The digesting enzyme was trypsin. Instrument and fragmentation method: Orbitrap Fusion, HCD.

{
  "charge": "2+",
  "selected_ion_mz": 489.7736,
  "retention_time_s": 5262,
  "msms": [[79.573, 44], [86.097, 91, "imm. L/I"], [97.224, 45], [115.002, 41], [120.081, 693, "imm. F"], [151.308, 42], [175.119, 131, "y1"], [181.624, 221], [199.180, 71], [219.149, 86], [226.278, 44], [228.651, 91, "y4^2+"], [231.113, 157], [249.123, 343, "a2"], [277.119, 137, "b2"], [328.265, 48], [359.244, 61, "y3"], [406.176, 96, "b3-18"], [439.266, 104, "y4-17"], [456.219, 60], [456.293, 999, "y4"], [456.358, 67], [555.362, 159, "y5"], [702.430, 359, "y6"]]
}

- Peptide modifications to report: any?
  None.

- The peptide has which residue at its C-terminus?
  R, arginine.

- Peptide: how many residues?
  Peptide length = 8 residues.

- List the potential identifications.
  EFFVPALR
Estimated confidence: almost certain, 99%

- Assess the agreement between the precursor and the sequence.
  Computed m/z 489.7740, giving -0.8 ppm error.

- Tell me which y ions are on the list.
  y1, y3, y4, y5 and y6.

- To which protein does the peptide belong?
  Calcium-dependent lipid-binding family protein (At1g48090, A0A1P8AMQ1), residues 1763 to 1770 (shared; other genes: 6).